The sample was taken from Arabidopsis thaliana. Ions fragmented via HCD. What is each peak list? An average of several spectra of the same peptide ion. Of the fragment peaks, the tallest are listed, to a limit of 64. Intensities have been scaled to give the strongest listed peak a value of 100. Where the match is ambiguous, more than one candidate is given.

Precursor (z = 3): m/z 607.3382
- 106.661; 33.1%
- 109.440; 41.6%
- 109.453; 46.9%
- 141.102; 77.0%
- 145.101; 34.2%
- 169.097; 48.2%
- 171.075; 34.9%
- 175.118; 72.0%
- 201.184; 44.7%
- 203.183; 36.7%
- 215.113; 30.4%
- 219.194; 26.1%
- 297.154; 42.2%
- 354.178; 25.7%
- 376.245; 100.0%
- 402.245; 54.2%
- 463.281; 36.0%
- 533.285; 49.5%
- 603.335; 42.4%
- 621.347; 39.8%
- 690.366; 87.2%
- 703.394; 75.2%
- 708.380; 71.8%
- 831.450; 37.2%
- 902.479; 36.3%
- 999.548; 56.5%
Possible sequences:
- (itraq8)-ASGTSLPAQGLMGLGR: confident
Modified residues: an iTRAQ 8-plex tag on the N-terminus
Monoisotopic mass: 1818.9929 Da
Explained intensity: 77%
Backbone bonds with an ion: 11 of 15
Residues whose order the peaks leave open: G3-T4, G10-L11, G13-G15
Explained peaks:
141.102 int. PA-CO
169.097 int. PA
175.118 y1
215.113 y2-NH3
297.154 int. PAQ
354.178 int. PAQG
376.245 b1
402.245 y4
463.281 b2
533.285 y5
603.335 b4-H2O
621.347 b4
690.366 b5-H2O
703.394 y7
708.380 b5
831.450 y8
902.479 y9
999.548 y10